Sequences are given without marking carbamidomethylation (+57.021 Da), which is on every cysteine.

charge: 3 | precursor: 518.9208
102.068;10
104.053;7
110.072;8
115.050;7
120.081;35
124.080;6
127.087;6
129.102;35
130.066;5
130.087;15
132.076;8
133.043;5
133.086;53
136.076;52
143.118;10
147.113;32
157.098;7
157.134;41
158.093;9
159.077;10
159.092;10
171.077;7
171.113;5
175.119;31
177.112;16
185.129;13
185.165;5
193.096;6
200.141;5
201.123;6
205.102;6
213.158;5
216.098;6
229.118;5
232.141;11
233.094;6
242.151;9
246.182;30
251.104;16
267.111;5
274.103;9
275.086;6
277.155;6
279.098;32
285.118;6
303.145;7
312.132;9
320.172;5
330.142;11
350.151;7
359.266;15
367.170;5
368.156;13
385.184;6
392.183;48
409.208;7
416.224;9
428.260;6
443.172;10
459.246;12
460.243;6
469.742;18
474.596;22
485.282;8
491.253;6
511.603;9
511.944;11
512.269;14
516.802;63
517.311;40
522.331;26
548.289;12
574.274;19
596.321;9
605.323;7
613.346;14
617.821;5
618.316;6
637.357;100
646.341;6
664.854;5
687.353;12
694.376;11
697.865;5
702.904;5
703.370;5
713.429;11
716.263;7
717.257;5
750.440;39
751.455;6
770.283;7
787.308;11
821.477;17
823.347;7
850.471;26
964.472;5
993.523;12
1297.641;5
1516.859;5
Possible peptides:
1. GGNTMTGDAIDYLVK: 0.99
Mods: none; Molecular formula: C66H107N17O24S; Theoretical neutral mass: 1553.7396 Da; Mass error: +0.7 ppm; Explained intensity: 37%; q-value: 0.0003; Neutral mass: 1553.741 Da
Fragment assignments: y1 (147.11); y2 (246.18); y3 (359.27); y4 (522.33); y5 (637.36); y6 (750.44); y7 (821.48); y9 (993.52); b2 (115.05); b4 (330.14); y1-H2O (129.10); y1-NH3 (130.09); y8-NH3 2+ (460.24); b4-H2O (312.13); b5-H2O (443.17); b8-H2O (716.26); b8-NH3 (717.26); b9-H2O (787.31); internal TGD (274.10); internal IDY (392.18); internal DYLV (491.25); Imm-M (104.05); Imm-Y (136.08)

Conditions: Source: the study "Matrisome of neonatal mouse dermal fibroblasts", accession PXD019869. Sample: Mus musculus. Experimental condition: material: extracellular matrix deposited by neonatal dermal fibroblasts; genotype: wild type; extract: decellularized matrix, urea solubilized, deglycosylated, Lys-C/trypsin digest. Digestion of the proteins employed trypsin. Data acquired on LTQ Orbitrap Velos.